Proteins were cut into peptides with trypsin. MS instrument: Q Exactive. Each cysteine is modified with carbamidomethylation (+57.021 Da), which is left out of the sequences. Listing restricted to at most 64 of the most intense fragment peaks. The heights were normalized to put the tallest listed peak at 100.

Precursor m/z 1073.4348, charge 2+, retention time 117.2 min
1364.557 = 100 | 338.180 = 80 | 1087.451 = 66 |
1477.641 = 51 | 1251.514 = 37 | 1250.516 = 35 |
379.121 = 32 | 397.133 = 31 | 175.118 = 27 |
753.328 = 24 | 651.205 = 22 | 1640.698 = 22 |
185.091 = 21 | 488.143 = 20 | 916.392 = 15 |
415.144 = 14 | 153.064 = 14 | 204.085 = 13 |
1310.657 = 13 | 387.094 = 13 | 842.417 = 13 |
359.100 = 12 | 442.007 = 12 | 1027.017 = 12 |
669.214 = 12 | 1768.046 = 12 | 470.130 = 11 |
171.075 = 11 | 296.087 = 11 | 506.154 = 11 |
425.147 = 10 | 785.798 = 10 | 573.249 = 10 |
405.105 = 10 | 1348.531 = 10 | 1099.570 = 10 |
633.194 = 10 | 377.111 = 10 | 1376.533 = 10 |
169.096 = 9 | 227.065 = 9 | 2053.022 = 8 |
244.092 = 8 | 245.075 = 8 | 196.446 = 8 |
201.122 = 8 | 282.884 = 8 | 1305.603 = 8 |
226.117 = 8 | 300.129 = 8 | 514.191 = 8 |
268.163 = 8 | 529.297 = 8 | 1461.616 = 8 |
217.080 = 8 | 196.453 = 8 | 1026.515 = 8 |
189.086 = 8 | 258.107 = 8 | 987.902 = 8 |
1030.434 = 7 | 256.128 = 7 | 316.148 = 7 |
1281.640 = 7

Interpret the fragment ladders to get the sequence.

Neutral mass 2144.855 Da (precursor m/z 1073.4348, 2+).

y series, read from the C-terminus, beginning at water plus a proton (19.018):
y1 175.118: +156.100 = R
y2 338.180: +163.062 = Y
y ion 753.328: +415.148 = a gap of unknown composition
y ion 916.392: +163.064 = Y
y ion 1030.434: +114.042 = N
y ion 1087.451: +57.017 = G
y ion 1250.516: +163.065 = Y
y ion 1364.557: +114.041 = N
y ion 1477.641: +113.084 = L/I
y ion 1640.698: +163.057 = Y
From the last y ion up to MH+: 505.16 = a gap of unknown composition

b ladder, read from the N-terminal end, beginning with a proton (1.007):
b2 245.075: +244.068 = a gap that fits D + E (order open)
b3 405.105: +160.030 = C(+57.02)
b4 506.154: +101.049 = T
b5 669.214: +163.060 = Y

Reading, N- to C-terminus: [244.068]CTYLNYGNY[415.148]YR (unresolved stretches are given as masses). Read L as L or I.

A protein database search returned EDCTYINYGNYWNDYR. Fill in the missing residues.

ED accounts for the 244.068 gap (calc. 244.070).
WND accounts for the 415.148 gap (calc. 415.149).
The peptide's calculated mass is 2144.853 Da.

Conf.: 99%
What each peak is:
mz,ion
1364.557,y10
338.180,y2
1087.451,y8
1477.641,y11
1251.514,y9 13C
1250.516,y9
175.118,y1
753.328,y5
651.205,b5-H2O
1640.698,y12
488.143,b4-H2O
916.392,y6
387.094,b3-H2O
669.214,b5
506.154,b4
425.147,internal CTY
405.105,b3
377.111,a3
227.065,b2-H2O
245.075,b2
217.080,a2
1030.434,y7